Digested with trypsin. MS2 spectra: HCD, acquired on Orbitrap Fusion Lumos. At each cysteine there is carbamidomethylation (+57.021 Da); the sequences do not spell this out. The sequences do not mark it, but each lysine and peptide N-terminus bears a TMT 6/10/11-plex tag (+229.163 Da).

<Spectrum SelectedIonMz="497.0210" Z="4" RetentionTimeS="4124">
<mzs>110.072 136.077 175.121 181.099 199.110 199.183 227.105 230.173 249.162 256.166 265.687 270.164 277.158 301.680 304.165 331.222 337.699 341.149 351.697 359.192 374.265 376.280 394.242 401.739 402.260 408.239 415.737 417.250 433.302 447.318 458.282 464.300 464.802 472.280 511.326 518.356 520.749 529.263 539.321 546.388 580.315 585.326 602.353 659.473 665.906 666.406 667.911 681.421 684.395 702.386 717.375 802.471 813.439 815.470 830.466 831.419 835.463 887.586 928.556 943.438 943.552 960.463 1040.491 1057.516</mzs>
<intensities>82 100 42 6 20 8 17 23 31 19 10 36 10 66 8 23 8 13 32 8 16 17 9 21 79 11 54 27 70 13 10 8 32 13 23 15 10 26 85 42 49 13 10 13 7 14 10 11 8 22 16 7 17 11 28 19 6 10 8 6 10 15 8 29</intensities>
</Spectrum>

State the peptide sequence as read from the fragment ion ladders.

Taking the precursor at m/z 497.0210 with its charge of 4+, we get a neutral mass of 1984.055 Da.

Stepping through the y ions from the C-terminus, beginning from water plus a proton (19.018):
y1 175.121: +156.103 = R
y2 304.165: +129.044 = E
y3 417.250: +113.085 = L/I
y4 580.315: +163.065 = Y
y5 717.375: +137.060 = H
y6 831.419: +114.044 = N
y7 960.463: +129.044 = E
y8 1057.516: +97.053 = P
Between the last y ion and the whole peptide (MH+): 927.55 = residues not identified by this step

b ions, from the N-terminus, starting at a proton (1.007):
b1 331.222: +330.215 = T with the terminal +229.16
b2 402.260: +71.038 = A
b3 539.321: +137.061 = H
b4 702.386: +163.065 = Y
b5 815.470: +113.084 = L/I
b6 928.556: +113.086 = L/I

Match: TAHYILPENHYLER, calculated mass 1984.037 Da. Note that the steps do not separate L from I.

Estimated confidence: 99%
Explained peaks:
* 175.121 = y1+
* 304.165 = y2+
* 417.250 = y3+
* 580.315 = y4+
* 717.375 = y5+
* 359.192 = y5++
* 831.419 = y6+
* 960.463 = y7+
* 1057.516 = y8+
* 529.263 = y8++
* 331.222 = b1+
* 402.260 = b2+
* 539.321 = b3+
* 270.164 = b3++
* 702.386 = b4+
* 351.697 = b4++
* 815.470 = b5+
* 408.239 = b5++
* 928.556 = b6+
* 943.438 = y7-NH3+
* 1040.491 = y8-NH3+
* 520.749 = y8-NH3++
* 374.265 = a2+
* 511.326 = a3+
* 199.110 = internal PE-CO
* 227.105 = internal PE
* 249.162 = internal YI-CO
* 277.158 = internal YI
* 341.149 = internal PEN
* 110.072 = H immonium
* 136.077 = Y immonium
* 230.173 = whole tag